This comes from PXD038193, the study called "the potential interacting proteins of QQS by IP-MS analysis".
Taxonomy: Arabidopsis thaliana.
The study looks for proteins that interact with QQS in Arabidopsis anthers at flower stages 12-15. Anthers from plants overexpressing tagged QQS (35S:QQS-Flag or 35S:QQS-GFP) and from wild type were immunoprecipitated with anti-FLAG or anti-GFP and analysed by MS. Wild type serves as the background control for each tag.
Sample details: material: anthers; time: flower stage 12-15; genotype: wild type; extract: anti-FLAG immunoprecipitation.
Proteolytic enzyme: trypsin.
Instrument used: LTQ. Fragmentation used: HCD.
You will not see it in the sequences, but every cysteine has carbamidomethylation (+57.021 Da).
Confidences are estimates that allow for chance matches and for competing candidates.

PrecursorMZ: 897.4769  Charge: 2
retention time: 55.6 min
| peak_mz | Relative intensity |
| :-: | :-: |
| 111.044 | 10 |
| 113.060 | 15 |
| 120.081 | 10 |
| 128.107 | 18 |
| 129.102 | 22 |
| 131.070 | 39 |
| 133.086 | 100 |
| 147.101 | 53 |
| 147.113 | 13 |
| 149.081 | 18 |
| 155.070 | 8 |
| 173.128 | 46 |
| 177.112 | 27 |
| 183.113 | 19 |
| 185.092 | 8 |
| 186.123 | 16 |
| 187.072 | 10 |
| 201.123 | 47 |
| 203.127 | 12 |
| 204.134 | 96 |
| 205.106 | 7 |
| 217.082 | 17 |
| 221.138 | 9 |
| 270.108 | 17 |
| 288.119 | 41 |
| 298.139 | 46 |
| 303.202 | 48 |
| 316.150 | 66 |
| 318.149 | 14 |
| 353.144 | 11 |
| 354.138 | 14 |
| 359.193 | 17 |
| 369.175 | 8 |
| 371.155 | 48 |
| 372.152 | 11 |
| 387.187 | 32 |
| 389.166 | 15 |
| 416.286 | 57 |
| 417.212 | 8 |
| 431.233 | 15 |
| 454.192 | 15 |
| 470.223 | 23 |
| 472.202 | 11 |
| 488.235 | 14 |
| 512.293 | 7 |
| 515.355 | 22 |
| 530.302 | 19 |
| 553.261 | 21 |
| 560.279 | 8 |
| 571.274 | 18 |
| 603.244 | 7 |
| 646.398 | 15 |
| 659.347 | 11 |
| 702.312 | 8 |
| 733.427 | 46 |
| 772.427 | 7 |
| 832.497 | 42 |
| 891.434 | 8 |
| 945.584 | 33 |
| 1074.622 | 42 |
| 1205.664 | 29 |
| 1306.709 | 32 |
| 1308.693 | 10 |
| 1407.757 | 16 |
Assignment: VTDATTMEIVSMVLVGK
Match confidence: very strong, 99%
Mods: none | Calculated mass: 1792.9315 Da | Cleavages seen: 15 of 16 | Neutral mass: 1792.939 Da | Order not fixed by the main ion series: V1-T2
Peaks accounted for: 129.10 (y1-H2O), 147.11 (y1), 173.13 (a2), 183.11 (b2-H2O), 186.12 (y2-H2O), 187.07 (int. DA), 201.12 (b2), 204.13 (y2), 217.08 (int. TD), 270.11 (int. TDA-H2O), 288.12 (int. TDA), 298.14 (b3-H2O), 303.20 (y3), 316.15 (b3), 318.15 (int. VSM), 359.19 (a4), 369.18 (b4-H2O), 387.19 (b4), 389.17 (int. TDAT), 416.29 (y4), 431.23 (int. IVSM), 470.22 (b5-H2O), 488.24 (b5), 515.36 (y5), 571.27 (b6-H2O), 646.40 (y6), 702.31 (b7-H2O), 733.43 (y7), 832.50 (y8), 945.58 (y9), 1074.62 (y10), 1205.66 (y11), 1306.71 (y12), 1407.76 (y13)